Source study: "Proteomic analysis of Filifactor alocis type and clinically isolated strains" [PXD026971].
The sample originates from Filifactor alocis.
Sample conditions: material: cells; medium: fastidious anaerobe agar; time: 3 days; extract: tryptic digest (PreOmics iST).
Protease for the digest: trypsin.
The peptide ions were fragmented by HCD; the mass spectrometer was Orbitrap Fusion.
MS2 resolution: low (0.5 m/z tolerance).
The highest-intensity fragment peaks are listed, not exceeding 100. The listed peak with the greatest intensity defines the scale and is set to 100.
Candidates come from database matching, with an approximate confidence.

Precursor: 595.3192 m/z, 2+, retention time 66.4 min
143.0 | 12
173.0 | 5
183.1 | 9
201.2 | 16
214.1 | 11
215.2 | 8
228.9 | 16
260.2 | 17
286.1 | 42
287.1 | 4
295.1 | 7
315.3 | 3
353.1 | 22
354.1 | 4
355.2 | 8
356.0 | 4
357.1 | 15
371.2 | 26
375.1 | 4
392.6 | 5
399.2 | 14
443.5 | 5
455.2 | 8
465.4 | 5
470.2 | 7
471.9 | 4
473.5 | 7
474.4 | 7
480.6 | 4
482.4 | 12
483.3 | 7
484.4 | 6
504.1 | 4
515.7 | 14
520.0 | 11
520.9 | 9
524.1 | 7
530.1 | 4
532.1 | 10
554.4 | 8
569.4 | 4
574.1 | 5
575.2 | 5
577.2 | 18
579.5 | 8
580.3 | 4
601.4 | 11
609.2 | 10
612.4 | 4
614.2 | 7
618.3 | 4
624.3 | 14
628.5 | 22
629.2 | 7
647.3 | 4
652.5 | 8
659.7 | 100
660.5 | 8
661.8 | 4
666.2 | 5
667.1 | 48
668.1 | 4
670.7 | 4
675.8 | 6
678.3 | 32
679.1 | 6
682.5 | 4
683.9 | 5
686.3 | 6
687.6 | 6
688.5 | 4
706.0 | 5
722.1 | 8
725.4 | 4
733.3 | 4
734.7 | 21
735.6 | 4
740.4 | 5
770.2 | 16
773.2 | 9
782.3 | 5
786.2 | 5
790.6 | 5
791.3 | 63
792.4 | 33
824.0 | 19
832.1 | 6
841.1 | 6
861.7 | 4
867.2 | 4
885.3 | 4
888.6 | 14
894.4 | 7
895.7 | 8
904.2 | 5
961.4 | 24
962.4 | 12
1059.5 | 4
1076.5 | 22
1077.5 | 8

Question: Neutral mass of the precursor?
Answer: Evaluating 2 × (m/z − 1.00728) gives 1188.624 Da.

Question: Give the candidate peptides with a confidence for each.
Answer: LDGILTSDDLK
Chance of being right: 0.99

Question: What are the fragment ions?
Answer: y2 260.2 | y3 375.1 | y5 577.2 | y6 678.3 | y7 791.3 | y9 961.4 | y10 1076.5 | b3 286.1 | b4 399.2 | y3-H2O 357.1 | y10-NH3 1059.5 | a2 201.2 | a4 371.2 | y7 isotope 792.4 | y9 isotope 962.4 | y10 isotope 1077.5